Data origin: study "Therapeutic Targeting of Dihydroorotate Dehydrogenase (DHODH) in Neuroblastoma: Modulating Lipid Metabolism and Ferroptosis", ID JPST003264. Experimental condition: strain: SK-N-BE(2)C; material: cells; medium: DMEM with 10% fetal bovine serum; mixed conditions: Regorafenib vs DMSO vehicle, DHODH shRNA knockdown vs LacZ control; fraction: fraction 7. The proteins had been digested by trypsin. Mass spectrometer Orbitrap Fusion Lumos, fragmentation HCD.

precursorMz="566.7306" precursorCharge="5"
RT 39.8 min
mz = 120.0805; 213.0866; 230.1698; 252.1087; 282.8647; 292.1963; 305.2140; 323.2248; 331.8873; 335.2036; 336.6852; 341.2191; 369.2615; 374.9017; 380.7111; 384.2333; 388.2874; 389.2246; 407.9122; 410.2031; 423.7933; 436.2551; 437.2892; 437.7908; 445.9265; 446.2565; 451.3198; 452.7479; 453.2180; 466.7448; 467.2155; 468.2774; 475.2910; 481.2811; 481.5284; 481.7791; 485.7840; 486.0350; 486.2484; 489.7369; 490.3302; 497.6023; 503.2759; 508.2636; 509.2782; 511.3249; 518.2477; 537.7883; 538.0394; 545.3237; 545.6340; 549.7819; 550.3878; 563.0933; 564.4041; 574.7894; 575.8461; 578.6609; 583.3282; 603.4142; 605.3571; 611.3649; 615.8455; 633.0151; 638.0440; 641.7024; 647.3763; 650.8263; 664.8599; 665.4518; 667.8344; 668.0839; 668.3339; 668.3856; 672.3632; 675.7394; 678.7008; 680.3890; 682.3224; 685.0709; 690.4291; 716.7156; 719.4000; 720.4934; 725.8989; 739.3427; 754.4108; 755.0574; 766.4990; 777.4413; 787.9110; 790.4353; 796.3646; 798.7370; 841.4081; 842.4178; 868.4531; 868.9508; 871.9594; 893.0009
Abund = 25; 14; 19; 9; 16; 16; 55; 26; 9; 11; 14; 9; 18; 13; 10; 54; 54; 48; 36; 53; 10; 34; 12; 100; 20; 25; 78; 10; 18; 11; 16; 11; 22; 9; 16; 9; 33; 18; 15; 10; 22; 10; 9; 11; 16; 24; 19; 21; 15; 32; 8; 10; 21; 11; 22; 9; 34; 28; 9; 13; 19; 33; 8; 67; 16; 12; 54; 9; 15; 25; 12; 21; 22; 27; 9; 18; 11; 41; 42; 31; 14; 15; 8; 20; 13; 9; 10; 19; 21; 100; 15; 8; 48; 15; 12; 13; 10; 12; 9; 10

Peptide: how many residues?
It has 14 residues.

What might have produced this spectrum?
[TMTpro]-K[TMTpro]HFEANN[Deamidated]GK[TMTpro]LPDNK[TMTpro], confident

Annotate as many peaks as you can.
437.79 b2++; 777.44 y4; 451.32 y1; 305.21 intact tag; 647.38 b9+++; 384.23 b4+++; 389.22 y4++; 680.39 y3; 407.91 b5+++; 575.85 b4++; 611.36 b5++; 685.07 b10+++; 668.39 b6++; 120.08 imm. F; 446.26 b6+++ isotope; 511.32 b3++; 445.93 b6+++; 605.36 internal N[Deamidated]GK[TMTpro]; 369.26 b1++; 292.20 b2+++; 690.43 y7++; 603.41 internal GK[TMTpro]L; 725.90 b7++; 380.71 y4-NH3++; 754.41 b8++; 341.22 b3+++; 503.28 b8+++; 719.40 internal NN[Deamidated]GK[TMTpro]

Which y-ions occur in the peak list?
y1, y3, y4 and y7.

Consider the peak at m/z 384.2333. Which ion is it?
The ion b4+++ accounts for m/z 384.2333: the first 4 residues (KHFE), charge 3+.